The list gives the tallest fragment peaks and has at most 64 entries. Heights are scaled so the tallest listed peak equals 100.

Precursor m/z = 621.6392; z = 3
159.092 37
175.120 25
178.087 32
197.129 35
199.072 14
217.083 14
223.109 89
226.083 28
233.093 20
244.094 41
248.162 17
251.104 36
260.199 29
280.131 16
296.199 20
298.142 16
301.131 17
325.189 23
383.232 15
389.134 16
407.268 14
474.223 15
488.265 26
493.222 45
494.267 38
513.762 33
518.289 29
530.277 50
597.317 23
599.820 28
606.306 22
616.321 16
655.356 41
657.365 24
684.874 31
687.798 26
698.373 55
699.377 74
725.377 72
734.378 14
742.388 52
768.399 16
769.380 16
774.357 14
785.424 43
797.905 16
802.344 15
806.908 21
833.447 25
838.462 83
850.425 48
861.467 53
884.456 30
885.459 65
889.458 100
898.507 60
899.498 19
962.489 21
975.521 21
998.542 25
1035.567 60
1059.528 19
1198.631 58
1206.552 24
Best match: YSEDGIYHIQYSFIK
Probability: 99%
Molecular formula: C88H123N19O26
Explained intensity: 34%
Protein: Palmitoyl-protein thioesterase ABHD10, mitochondrial (ABHD10, A0A6J2CES6)
Precursor neutral mass: 1861.896 Da
Stretches of unproven order: G5-I6, Y11-S12, I14-K15
Assignments: 260.199 y2, 407.268 y3, 657.365 y5, 785.424 y6, 898.507 y7, 1035.567 y8, 518.289 y8^2, 1198.631 y9, 599.820 y9^2, 684.874 y11^2, 742.388 y12^2, 806.908 y13^2, 850.425 y14^2, 251.104 b2, 1206.552 b10, 768.399 y6-17, 797.905 y13-18^2, 233.093 b2-18, 223.109 a2, 389.134 internal SEDG

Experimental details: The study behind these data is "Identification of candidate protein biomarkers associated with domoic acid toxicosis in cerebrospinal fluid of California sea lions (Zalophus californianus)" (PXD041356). Taxonomy: Zalophus californianus. Sample details: material: cerebrospinal fluid; setting: stranded animals in rehabilitation, collected post-mortem. The proteins were cleaved with trypsin. The measurements were made on Orbitrap Fusion Lumos.